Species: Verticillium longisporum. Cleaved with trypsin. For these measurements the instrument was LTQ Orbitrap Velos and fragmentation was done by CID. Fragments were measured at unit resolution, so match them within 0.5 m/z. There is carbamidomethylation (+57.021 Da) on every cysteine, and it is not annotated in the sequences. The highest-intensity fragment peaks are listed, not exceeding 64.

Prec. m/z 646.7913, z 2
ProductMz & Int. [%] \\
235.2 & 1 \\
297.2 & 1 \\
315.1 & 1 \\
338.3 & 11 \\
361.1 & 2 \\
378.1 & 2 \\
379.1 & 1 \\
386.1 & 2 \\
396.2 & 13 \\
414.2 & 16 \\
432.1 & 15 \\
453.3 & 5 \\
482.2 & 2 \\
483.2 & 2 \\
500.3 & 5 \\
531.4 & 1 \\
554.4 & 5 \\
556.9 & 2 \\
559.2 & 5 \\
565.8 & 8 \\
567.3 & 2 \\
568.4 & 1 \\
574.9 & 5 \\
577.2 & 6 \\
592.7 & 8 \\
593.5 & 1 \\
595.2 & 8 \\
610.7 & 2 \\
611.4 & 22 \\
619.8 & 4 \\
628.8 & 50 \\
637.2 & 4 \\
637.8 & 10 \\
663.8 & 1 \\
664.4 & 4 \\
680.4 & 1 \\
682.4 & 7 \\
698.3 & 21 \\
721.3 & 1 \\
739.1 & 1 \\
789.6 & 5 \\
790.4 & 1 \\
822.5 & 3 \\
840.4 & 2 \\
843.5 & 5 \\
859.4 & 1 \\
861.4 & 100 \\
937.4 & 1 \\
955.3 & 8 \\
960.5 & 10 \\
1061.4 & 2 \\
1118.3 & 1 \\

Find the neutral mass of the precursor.
1291.568 Da. Working: subtract the proton mass 1.00728 from the m/z, then multiply by 2.

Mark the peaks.
338.3 y2 | 453.3 y3 | 554.4 y4 | 611.4 y5 | 698.3 y6 | 861.4 y7 | 960.5 y8 | 574.9 y10 2+ | 432.1 b5 | 595.2 b6 | 682.4 b7 | 955.3 b10 | 843.5 y7-H2O | 565.8 y10-H2O 2+ | 414.2 b5-H2O | 577.2 b6-H2O | 664.4 b7-H2O | 822.5 b9-H2O | 637.8 prec-H2O 2+

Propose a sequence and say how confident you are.
GSSTVYSGTDYR
Chance of being right: 0.99